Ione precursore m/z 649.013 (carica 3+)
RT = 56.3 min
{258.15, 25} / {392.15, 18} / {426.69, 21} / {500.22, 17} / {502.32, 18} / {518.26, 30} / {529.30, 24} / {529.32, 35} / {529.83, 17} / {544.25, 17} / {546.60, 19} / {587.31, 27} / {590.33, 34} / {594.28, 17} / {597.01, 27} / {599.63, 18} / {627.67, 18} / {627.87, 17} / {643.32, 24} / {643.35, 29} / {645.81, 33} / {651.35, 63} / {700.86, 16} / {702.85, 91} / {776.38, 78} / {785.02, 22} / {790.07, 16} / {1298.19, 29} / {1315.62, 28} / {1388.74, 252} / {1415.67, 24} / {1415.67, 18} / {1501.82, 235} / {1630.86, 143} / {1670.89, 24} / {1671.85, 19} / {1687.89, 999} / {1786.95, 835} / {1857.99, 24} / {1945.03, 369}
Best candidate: SAVGELSEDSRNVVELIK - 99%
Chemical formula: C82H141N23O31
Calculated monoisotopic mass: 1944.0164 Da
Backbone bonds with an ion: 9 of 17
Protein match: Integrin beta-2 (ITGB2, P32592)
Protein's organism: Bos taurus
Precursor neutral mass: 1944.017 Da
Explained peaks: 258.15 (b3), 502.32 (y4), 529.32 (y9++), 651.35 (y11++), 1388.74 (y12), 1501.82 (y13), 1630.86 (y14), 1687.89 (y15), 1786.95 (y16), 1857.99 (y17), 1945.03 (p)

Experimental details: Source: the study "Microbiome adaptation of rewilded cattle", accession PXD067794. Species sampled: Bos taurus. Sample conditions: material: feces; setting: rewilded free-ranging herd, forest and coastal foraging; extract: microbial cell protein, in-gel tryptic digest. Protease for the digest: trypsin. The instrument in this experiment was timsTOF Pro.